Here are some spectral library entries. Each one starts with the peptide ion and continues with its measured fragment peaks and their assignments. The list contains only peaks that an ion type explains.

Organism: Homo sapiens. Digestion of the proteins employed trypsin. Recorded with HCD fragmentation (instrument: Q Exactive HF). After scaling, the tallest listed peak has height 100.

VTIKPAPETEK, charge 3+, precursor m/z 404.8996
129.102|100 y1-18
130.086|5 y1-17
141.101|4 internal PA-28
147.112|8 y1
169.097|4 internal PA
173.128|20 a2
187.143|31 internal TI-28
201.122|10 b2
215.138|4 internal TI
227.102|6 internal PE
242.186|5 internal IK
258.143|4 y2-18
276.154|4 y2
297.190|3 internal KPA
302.151|7 y5^2
328.148|5 internal PET
377.201|13 y3
386.195|5 y7^2
441.732|4 y8-17^2
450.243|13 y8^2
457.188|6 internal PETE
488.232|4 y4-18
506.243|4 y4
557.307|4 y10^2
585.282|5 y5-18
603.295|50 y5
674.334|8 y6
753.374|7 y7-18
771.383|77 y7
899.477|10 y8
Est. probability: 99%

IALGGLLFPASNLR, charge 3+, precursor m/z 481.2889
120.080|76 imm(F)
141.101|8 internal PA-28
157.133|7 a2
169.096|6 internal PA
175.118|8 y1
185.127|6 b2
228.133|12 internal NL
271.175|4 y2-17
299.170|11 internal ALGG
320.181|3 y6-18^2
329.185|33 y6^2
341.216|9 internal LGGL
370.170|3 internal PASN
384.258|12 a5
402.243|2 y3
412.253|26 b5
489.275|25 y4
497.342|13 a6
525.337|20 b6
560.311|37 y5
610.427|3 a7
638.419|3 b7
640.338|5 y6-17
657.363|100 y6
804.431|12 y7
917.514|4 y8
Est. probability: 99%